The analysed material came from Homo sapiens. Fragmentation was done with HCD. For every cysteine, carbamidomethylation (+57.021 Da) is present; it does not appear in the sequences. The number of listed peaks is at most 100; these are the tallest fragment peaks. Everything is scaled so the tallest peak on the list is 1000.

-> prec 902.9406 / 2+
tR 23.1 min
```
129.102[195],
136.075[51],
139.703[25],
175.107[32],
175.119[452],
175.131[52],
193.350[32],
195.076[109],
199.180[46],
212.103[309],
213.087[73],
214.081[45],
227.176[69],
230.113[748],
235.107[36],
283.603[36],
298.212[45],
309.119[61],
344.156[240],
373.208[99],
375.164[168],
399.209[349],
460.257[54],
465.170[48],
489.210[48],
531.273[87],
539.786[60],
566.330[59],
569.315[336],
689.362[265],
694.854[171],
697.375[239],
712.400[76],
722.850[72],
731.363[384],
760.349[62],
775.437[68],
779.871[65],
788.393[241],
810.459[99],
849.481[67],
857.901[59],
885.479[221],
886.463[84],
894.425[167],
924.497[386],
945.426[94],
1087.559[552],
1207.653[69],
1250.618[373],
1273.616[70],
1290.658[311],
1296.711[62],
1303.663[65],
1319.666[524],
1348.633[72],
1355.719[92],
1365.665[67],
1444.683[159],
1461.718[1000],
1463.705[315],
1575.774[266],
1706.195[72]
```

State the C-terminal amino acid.
Arginine, R.

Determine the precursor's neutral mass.
1803.867 Da, i.e. (m/z − 1.00728) × 2.

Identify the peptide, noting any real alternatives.
TQNPNYYNLQGISHR
ID confidence: 0.99

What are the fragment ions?
175.119 is y_1 | 399.209 is y_3 | 569.315 is y_5 | 697.375 is y_6 | 810.459 is y_7 | 924.497 is y_8 | 1087.559 is y_9 | 1250.618 is y_10 | 1461.718 is y_12 | 731.363 is y_12(2+) | 1575.774 is y_13 | 788.393 is y_13(2+) | 230.113 is b_2 | 344.156 is b_3 | 1444.683 is y_12-NH3 | 722.850 is y_12-NH3(2+) | 779.871 is y_13-NH3(2+) | 212.103 is b_2-H2O | 213.087 is b_2-NH3 | 894.425 is precursor-NH3(2+) | 375.164 is int. PNY | 489.210 is int. NPNY | 136.075 is imm(Y)

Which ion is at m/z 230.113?
Identity of m/z 230.113: b_2 - the first 2 residues (TQ), charge 1+.

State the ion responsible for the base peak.
m/z 1461.718 corresponds to y_12, i.e. the last 12 residues (PNYYNLQGISHR), charge 1+.

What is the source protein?
U5 small nuclear ribonucleoprotein 200 kDa helicase (SNRNP200, O75643), residues 1765 to 1779.

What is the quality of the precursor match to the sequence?
That is an error of +0.8 ppm, since the calculated m/z is 902.9399.